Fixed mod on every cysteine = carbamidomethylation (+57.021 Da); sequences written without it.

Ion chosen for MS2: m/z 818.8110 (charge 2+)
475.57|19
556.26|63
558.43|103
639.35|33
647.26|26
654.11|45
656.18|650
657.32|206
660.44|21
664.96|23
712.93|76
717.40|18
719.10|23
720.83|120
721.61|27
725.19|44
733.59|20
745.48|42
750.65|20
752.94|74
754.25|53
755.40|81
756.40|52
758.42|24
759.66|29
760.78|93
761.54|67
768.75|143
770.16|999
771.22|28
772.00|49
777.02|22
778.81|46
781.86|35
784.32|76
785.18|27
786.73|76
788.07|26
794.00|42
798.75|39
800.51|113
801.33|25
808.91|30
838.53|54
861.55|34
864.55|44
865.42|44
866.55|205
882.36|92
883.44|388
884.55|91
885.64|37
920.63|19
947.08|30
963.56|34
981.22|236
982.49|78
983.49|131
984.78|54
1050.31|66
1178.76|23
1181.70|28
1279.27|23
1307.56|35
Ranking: {"DIES(ph)EVEVS(ph)QEGR": "near certain"}
PTMs: phosphorylation on S4 and phosphorylation on S9
Formula: C59H99N17O33P2
Calculated mass: 1635.6066 Da
From protein: Acyl-CoA-binding domain-containing protein 4 (ACBP4, Q9MA55)
Position in protein: 512-524
Taxon: Arabidopsis thaliana
Observed mass: 1635.607 Da
Stretches of unproven order: D1-E5, V6-E7, S9-R13
Ions assigned: 556.26: b5-H3PO4, 558.43: y5-H3PO4, 639.35: y5-NH3, 654.11: b5, 656.18: y5, 755.40: y6, 756.40: y6 isotope, 770.16: precursor-H3PO4++, 784.32: b7-H3PO4, 785.18: b7-H3PO4 isotope, 882.36: b7, 883.44: b8-H3PO4, 963.56: b8-H2O, 981.22: b8, 983.49: y8, 1050.31: b9-H3PO4, 1181.70: y10-H3PO4, 1307.56: b11-H3PO4

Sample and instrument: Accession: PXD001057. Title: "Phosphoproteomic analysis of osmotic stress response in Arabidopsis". Source organism: Arabidopsis thaliana. Experimental condition: strain: Columbia-0; genotype: wild type; time: 10 d growth, 5 min treatment; medium: modified Murashige and Skoog liquid medium with 1% sucrose; extract: soluble fraction, phosphopeptides enriched by TiO2; fraction: SCX fraction 3. Recorded on LTQ Orbitrap. Low-resolution MS/MS; allow 0.5 m/z on fragment masses.